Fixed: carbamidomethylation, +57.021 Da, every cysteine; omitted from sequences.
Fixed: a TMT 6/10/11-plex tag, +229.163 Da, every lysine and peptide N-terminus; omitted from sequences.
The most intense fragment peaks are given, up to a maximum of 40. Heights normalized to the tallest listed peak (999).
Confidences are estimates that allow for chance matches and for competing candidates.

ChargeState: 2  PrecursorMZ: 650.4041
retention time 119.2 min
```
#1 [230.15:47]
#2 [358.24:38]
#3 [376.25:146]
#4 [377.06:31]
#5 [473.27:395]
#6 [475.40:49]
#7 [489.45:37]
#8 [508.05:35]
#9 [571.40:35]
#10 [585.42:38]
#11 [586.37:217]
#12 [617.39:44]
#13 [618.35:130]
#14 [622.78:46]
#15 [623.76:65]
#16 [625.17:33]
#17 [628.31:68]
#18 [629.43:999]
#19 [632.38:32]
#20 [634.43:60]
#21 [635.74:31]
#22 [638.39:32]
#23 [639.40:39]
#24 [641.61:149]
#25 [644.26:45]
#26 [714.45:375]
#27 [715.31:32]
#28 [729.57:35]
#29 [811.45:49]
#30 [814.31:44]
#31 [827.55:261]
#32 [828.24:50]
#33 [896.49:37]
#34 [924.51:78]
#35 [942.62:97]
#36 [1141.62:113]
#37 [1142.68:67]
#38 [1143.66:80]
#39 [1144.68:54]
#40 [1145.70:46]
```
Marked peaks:
  376.25 y1 +K
  489.45 y2 +I
  617.39 y3 +Q
  714.45 y4 +P
  827.55 y5 +L
  942.62 y6 +D
  473.27 b2 +QD
  586.37 b3 +L
  811.45 b5 +PQ
  924.51 b6 +I
  896.49 a6
  641.61 precursor-H2O++
  377.06 y1 isotope
  715.31 y4 isotope
Match: QDLPQIK
Posterior probability: 0.99
Intensity explained: 46% | Bonds covered: 6 of 6 | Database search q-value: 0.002 | Protein: DUF155 domain-containing protein (Rmnd1, Q1W176) | Measured neutral mass: 1298.794 Da | Residues the ladder does not order: none

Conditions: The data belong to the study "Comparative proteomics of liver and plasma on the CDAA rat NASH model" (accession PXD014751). Taxon: Rattus norvegicus. Cleavage enzyme: trypsin. Instrument = Orbitrap Fusion Lumos; fragmentation = CID. Fragment masses are of low resolution, good to about 0.5 m/z.